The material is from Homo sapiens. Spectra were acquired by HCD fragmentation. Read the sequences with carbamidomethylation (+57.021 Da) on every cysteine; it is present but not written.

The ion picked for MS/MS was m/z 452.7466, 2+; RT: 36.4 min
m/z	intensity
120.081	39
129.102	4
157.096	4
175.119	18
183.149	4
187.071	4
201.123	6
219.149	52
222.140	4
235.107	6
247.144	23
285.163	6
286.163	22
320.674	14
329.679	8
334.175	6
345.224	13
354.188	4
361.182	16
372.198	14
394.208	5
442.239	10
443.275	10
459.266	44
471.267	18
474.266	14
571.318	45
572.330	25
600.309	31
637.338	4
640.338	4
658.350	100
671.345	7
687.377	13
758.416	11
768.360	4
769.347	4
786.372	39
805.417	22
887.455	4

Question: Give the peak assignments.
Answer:
120.081 → imm. F
175.119 → y1
187.071 → internal GE
219.149 → a2
235.107 → internal FS
247.144 → b2
286.163 → y5^2
320.674 → y6-H2O^2
329.679 → y6^2
334.175 → b3
361.182 → y3
394.208 → y7-H2O^2
474.266 → y4
571.318 → y5
640.338 → y6-H2O
658.350 → y6
805.417 → y7

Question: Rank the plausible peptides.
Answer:
1. VFSPIGER	confident, 99%

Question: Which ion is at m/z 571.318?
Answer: The peak at m/z 571.318 is assigned to y5, which represents the last 5 residues (PIGER), charge 1+.

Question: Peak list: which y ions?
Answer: y1, y3, y4, y5, y6 and y7.